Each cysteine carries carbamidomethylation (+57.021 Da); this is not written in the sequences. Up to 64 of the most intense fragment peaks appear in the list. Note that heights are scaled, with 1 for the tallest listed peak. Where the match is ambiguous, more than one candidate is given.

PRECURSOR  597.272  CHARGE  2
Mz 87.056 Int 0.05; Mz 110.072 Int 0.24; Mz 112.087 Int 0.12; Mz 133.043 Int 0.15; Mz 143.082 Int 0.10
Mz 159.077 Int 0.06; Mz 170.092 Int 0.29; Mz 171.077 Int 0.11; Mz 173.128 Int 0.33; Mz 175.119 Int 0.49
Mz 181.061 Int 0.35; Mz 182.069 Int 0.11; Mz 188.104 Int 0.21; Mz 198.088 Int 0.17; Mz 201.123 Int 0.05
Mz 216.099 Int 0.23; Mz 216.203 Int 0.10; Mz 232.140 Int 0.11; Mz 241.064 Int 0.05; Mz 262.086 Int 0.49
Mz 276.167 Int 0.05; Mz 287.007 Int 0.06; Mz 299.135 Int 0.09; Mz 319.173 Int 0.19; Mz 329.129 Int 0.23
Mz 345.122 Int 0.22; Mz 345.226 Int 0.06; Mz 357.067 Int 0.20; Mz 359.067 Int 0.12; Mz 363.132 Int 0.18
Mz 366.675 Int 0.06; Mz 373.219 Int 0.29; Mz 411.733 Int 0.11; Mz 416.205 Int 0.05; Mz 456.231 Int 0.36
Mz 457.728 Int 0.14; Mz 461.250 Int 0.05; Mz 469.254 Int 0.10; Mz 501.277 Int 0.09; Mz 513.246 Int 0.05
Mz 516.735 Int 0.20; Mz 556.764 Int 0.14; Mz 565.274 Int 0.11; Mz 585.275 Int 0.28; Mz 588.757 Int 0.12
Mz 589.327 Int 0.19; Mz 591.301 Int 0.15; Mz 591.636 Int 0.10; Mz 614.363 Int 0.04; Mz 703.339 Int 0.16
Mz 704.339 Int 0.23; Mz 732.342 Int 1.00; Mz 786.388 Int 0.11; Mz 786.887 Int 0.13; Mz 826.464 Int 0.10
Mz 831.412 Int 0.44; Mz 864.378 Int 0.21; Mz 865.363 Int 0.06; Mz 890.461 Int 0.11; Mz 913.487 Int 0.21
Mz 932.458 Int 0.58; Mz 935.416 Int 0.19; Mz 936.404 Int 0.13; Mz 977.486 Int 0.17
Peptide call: NM[+15.9949]TVFEHSGR (0.99)
Mods: oxidation on M2 | Chemical formula: C49H76N16O17S | Share of listed intensity explained: 51% | Bond coverage: 8 of 9 | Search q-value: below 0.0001 | From protein: Ribonuclease J (rnj, Q0RDU7) | Neutral mass: 1192.529 Da | Residues the ladder does not order: N1-M2
Peak labels: 87.056 -> a1; 110.072 -> imm(H); 112.087 -> imm(R-NH3); 173.128 -> int TV-CO; 175.119 -> y1; 198.088 -> b2-CH4SO; 201.123 -> int TV; 232.140 -> y2; 262.086 -> b2; 299.135 -> b3-CH4SO; 319.173 -> y3; 345.122 -> b3-H2O; 363.132 -> b3; 366.675 -> y6++; 416.205 -> y7++; 456.231 -> y4; 457.728 -> y8-H2O++; 513.246 -> int VFEH; 565.274 -> precursor-CH4SO++; 585.275 -> y5; 588.757 -> precursor-NH3++; 732.342 -> y6; 831.412 -> y7; 932.458 -> y8

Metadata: Origin (species): Frankia alni ACN14a. The sample: strain: ACN14a. The proteins had been digested by trypsin. Acquisition was done on Q Exactive.